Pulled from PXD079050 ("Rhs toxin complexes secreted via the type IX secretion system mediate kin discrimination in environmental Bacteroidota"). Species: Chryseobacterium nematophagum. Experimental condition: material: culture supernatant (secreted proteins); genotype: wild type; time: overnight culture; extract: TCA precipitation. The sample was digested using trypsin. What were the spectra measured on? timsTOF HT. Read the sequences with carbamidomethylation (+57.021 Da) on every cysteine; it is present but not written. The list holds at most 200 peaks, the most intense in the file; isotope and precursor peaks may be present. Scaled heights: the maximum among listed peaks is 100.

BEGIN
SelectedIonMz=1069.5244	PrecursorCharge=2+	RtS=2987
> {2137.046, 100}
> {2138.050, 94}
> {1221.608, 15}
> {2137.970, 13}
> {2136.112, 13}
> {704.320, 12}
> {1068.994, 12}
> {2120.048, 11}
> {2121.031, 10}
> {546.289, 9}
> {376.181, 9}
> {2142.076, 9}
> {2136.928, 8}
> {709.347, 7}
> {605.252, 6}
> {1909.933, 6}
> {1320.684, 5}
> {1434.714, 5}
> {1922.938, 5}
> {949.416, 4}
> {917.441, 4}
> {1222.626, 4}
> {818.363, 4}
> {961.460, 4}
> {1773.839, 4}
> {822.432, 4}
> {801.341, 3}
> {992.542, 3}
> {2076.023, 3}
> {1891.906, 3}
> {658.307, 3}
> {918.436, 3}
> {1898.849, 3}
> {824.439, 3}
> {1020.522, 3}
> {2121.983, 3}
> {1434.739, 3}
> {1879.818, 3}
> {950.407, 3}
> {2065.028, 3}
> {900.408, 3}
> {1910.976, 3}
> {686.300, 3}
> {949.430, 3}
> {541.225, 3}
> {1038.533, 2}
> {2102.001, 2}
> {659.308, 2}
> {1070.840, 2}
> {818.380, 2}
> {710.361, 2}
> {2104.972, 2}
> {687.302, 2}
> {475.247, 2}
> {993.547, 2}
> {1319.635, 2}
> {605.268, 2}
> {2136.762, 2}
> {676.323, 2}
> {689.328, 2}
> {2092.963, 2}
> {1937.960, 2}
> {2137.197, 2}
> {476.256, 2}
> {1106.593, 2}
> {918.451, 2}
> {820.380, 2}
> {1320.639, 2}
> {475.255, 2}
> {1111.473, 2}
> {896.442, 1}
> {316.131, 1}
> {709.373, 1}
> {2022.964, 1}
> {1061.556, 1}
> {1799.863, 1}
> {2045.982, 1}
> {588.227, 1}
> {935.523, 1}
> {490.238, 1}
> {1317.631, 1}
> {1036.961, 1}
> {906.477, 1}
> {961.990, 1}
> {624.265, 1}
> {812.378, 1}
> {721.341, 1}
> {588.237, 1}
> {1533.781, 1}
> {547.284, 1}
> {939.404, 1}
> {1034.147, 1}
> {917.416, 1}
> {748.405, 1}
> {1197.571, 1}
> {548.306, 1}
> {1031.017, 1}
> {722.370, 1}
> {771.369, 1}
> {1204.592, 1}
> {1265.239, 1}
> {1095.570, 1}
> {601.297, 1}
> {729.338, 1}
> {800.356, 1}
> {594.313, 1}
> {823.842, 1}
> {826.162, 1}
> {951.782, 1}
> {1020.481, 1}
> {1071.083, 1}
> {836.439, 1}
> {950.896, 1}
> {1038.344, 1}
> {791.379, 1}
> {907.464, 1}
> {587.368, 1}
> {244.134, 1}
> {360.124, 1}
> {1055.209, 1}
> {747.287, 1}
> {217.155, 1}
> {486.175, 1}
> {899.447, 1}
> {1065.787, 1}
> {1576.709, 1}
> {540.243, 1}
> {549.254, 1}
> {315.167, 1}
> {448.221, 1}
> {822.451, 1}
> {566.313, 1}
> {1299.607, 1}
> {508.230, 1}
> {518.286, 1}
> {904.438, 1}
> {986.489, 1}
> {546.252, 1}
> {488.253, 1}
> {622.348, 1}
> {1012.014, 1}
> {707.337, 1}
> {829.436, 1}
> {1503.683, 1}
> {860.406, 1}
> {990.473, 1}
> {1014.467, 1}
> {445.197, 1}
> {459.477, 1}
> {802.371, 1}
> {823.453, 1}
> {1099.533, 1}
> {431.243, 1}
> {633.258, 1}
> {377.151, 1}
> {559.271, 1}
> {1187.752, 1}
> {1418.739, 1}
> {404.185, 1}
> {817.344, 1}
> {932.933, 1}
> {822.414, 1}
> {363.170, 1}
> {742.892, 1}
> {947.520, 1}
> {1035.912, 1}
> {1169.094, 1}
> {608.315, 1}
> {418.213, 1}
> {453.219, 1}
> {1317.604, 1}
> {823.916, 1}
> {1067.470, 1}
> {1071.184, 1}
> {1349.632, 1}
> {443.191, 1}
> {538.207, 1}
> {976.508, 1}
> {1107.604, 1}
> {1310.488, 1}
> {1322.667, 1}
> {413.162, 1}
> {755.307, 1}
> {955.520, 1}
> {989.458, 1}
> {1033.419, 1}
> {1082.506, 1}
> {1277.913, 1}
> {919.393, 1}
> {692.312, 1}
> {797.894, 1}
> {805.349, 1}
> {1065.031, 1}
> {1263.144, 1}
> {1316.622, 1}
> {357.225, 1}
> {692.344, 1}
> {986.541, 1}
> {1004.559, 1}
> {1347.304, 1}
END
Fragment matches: {"376.181": "b3", "475.247": "y5", "488.253": "y10-17^2+", "490.238": "b4", "546.289": "y6", "588.227": "b5-17", "605.252": "b5", "676.323": "a6", "686.300": "b6-18", "687.302": "b6-18 iso1", "692.312": "y7-17", "704.320": "b6", "709.347": "y7", "800.356": "b7-18", "801.341": "b7-17", "818.363": "b7", "822.432": "y8", "900.408": "b8-17", "917.441": "b8", "918.451": "b8 iso1", "935.523": "y9", "992.542": "y10", "993.547": "y10 iso1", "1014.467": "b9-18", "1106.593": "y11", "1107.604": "y11 iso1", "1204.592": "y12-17", "1221.608": "y12", "1316.622": "b12", "1320.684": "y13", "1434.714": "y14", "1533.781": "y15", "1891.906": "y18-18", "1909.933": "y18"}
Leading candidate: VEFNDVNVDNGILYAVGGDK [99%]
PTMs: none
Elemental formula: C94H144N24O33
Theoretical neutral mass: 2137.0328 Da
Matched intensity: 21%
Bonds covered: 14 of 19
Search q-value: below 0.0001
Observed mass: 2137.034 Da
Residues the ladder does not order: V1-E2, V16-K20